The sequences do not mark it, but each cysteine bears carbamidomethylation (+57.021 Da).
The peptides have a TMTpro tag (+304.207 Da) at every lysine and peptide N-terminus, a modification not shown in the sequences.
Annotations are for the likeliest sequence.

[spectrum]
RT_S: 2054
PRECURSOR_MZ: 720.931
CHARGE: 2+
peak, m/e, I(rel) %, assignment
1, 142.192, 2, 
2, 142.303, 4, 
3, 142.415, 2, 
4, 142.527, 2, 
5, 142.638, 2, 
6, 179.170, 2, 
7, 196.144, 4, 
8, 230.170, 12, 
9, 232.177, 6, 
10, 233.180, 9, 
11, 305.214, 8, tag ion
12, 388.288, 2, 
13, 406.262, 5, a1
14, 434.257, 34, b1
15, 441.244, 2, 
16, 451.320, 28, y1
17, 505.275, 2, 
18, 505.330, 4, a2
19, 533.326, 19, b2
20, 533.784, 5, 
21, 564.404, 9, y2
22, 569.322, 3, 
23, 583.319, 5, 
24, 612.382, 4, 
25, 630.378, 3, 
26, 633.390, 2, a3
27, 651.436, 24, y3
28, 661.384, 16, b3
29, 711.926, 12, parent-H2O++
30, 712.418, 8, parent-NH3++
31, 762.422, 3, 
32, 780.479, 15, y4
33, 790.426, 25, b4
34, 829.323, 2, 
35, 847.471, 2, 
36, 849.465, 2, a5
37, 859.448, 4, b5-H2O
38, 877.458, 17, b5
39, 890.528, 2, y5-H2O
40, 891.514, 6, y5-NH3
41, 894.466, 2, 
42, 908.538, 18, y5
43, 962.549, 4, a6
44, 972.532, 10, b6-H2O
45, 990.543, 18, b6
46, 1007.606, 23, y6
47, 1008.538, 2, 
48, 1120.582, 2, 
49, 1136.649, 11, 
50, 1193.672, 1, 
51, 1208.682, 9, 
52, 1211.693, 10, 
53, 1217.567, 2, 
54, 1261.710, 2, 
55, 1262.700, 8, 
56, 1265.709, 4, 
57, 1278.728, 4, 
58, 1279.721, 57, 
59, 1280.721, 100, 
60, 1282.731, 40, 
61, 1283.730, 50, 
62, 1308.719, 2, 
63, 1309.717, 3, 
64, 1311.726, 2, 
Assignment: EVQESLK (0.99)
Calculated monoisotopic mass: 1439.8481 Da
Bond coverage: 6 of 6
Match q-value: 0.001
Precursor neutral mass: 1439.847 Da
Residues the ladder does not order: none

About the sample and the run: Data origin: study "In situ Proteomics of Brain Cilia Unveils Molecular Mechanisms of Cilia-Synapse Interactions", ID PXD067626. The analysed material came from Mus musculus. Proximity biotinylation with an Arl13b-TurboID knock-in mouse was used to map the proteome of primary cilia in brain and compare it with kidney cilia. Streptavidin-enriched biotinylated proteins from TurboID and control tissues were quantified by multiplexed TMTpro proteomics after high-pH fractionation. Streptavidin bead enrichment of biotinylated proteins, on-bead trypsin digestion, TMTpro labelling, pooling, high-pH reversed-phase fractionation (6 or 12 fractions); nanoLC on Accucore C18 with FAIMS on Orbitrap Exploris 480 or Ascend, HCD MS2. Recorded for this sample: extract: streptavidin-enriched biotinylated proteins; fraction: fraction 4. Proteins were cut into peptides with trypsin. Fragmentation = HCD.